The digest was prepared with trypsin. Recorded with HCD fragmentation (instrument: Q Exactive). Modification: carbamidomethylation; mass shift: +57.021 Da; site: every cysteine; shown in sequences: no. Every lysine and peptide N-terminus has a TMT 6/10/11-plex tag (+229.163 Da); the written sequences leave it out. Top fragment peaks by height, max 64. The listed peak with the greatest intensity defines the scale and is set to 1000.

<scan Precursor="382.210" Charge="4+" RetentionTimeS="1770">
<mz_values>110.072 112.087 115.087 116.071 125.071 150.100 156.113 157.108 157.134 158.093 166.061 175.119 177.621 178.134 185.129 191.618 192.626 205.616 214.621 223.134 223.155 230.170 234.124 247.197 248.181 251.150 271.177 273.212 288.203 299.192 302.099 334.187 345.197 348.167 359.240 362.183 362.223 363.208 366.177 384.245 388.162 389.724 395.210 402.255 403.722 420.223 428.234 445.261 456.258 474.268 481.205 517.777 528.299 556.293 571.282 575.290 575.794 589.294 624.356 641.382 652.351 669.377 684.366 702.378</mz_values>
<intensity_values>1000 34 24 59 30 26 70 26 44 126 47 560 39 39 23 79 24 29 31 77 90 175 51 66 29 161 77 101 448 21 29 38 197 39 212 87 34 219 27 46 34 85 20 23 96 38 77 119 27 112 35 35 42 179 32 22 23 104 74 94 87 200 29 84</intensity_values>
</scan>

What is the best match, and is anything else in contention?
{"DTQLHLDDALR": "99%"}

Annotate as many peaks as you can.
175.119 [y1], 288.203 [y2], 359.240 [y3], 474.268 [y4], 589.294 [y5], 702.378 [y6], 420.223 [y7++], 345.197 [b1], 157.108 [y1-H2O], 158.093 [y1-NH3], 271.177 [y2-NH3], 456.258 [y4-H2O], 571.282 [y5-H2O], 684.366 [y6-H2O], 428.234 [b2-H2O], 556.293 [b3-H2O], 669.377 [b4-H2O], 403.722 [b5-H2O++], 517.777 [b7-H2O++], 575.290 [b8-H2O++], 157.134 [int(AL-CO)], 185.129 [int(AL)], 223.155 [int(LH-CO)], 251.150 [int(LH)], 302.099 [int(DDA)], 366.177 [int(HLD)], 481.205 [int(HLDD)], 110.072 [immonium H], 112.087 [immonium R-NH3], 230.170 [whole tag], 575.794 [b8-H2O++ 13C]

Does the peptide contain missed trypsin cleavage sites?
Zero missed sites.

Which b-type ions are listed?
b1.

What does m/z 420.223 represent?
The peak at m/z 420.223 is the ion y7++, which here means the last 7 residues (HLDDALR), charge 2+.